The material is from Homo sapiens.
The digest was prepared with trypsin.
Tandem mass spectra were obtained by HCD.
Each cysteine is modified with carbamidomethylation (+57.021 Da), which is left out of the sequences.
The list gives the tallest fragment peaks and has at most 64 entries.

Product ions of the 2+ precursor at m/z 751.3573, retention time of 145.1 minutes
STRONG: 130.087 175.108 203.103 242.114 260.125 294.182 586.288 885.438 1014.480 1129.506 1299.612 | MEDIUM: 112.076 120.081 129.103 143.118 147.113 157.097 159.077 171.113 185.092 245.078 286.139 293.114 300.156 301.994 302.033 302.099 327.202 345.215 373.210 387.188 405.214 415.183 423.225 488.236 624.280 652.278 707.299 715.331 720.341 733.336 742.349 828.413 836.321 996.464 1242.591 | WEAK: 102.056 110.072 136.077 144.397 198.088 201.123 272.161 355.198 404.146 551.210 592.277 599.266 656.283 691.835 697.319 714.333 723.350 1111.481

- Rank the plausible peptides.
  TTGLDEGLEYEFK (99%)

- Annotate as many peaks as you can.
  y9 (1129.506), y11 (1299.612), a2 (175.108), y7 (885.438), b2 (203.103), b3-H2O (242.114), y1-NH3 (130.087), y8 (1014.480), b3 (260.125), y4 (586.288), y2 (294.182), y5 (715.331), a4 (345.215), b2-H2O (185.092), int(GL-CO) (143.118), y10 (1242.591), y3 (423.225), y1 (147.113), int(GL) (171.113), y6 (828.413), int(DE) (245.078), int(TGLD) (387.188), y8-H2O (996.464), int(TG) (159.077), immonium F (120.081), y3-H2O (405.214), y1-H2O (129.103), int(GLD) (286.139), int(GLDE) (415.183), p-H2O^2 (742.349), int(EY) (293.114), int(EGL) (300.156), b5 (488.236), int(DEG) (302.099), b4 (373.210), int(TGL) (272.161), b6-H2O (599.266), y5-H2O (697.319), immonium E (102.056), b4-H2O (355.198), y12-H2O^2 (691.835), immonium Y (136.077)

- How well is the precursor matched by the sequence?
  By calculation the m/z is 751.3565, which means an error of +1.1 ppm.